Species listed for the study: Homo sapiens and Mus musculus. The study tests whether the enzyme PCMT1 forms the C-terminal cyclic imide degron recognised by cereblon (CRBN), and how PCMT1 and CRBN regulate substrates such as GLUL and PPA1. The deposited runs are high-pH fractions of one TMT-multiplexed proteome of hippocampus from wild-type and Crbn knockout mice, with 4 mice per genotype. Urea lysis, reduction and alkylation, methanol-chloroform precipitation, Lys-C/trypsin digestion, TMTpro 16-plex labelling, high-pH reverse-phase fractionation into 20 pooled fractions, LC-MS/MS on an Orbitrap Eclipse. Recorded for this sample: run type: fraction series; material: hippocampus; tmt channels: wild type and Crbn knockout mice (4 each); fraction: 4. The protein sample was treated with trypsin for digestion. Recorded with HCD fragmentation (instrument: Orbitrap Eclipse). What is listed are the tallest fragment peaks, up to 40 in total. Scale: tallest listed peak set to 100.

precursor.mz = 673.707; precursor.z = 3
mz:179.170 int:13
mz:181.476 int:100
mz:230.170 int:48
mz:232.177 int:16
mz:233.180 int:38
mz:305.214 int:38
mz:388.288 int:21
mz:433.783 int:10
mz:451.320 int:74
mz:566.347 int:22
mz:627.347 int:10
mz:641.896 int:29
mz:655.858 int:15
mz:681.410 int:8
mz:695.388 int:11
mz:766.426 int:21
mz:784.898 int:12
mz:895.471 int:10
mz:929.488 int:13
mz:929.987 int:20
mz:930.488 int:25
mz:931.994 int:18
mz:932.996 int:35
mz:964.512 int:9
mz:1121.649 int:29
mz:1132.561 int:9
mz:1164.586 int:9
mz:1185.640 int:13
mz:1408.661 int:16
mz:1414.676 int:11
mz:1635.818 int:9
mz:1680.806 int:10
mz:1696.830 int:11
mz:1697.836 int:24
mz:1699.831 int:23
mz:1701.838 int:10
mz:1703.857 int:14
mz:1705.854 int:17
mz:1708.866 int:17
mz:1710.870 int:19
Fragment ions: [(451.320, "y1"), (566.347, "y2"), (695.388, "y3"), (766.426, "y4"), (895.471, "y5"), (433.783, "b2++"), (627.347, "b5++"), (784.898, "b8++"), (305.214, "tag ion")]
Candidate: [+304.2071]-K[+304.2071]EEEEAEDK[+304.2071] [very high, 99%]
PTMs: a TMTpro tag on the N-terminus, a TMTpro tag on K1 and a TMTpro tag on K9 | Molecular formula: C68[13C]21H146N14[15N]6O31 | Matched intensity: 24% | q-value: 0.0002 | Neutral mass: 2018.099 Da